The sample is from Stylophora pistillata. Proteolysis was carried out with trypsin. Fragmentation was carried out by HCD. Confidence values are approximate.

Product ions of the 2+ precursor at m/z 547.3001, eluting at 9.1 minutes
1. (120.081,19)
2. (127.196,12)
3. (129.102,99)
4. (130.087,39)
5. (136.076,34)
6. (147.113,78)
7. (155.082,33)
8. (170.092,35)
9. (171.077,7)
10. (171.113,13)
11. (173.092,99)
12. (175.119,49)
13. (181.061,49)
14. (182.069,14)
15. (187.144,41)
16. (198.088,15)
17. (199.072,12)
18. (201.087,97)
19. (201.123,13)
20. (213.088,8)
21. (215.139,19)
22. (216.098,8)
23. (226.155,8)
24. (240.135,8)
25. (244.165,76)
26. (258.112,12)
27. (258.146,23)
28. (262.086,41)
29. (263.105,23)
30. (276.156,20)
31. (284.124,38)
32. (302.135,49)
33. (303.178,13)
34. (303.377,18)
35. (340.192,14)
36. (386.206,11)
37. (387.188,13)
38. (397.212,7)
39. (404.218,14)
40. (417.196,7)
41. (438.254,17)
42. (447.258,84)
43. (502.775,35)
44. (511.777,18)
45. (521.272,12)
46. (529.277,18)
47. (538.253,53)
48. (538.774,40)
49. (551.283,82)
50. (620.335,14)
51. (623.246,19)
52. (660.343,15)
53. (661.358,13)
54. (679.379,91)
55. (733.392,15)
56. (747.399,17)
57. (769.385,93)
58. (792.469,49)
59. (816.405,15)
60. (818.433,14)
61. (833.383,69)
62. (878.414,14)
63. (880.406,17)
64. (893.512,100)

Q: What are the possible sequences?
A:
1. AETLKFQEK (99%)

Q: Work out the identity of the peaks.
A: 147.11 = y1+ | 276.16 = y2+ | 404.22 = y3+ | 551.28 = y4+ | 679.38 = y5+ | 340.19 = y5++ | 792.47 = y6+ | 893.51 = y7+ | 447.26 = y7++ | 511.78 = y8++ | 201.09 = b2+ | 302.14 = b3+ | 129.10 = y1-H2O+ | 130.09 = y1-NH3+ | 258.15 = y2-H2O+ | 386.21 = y3-H2O+ | 387.19 = y3-NH3+ | 438.25 = y7-H2O++ | 502.78 = y8-H2O++ | 284.12 = b3-H2O+ | 397.21 = b4-H2O+ | 173.09 = a2+ | 187.14 = TL-CO internal | 215.14 = TL internal | 120.08 = Imm-F

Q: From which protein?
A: Isoleucine--tRNA ligase, cytoplasmic (IARS, A0A2B4SH31), residues 635 to 643.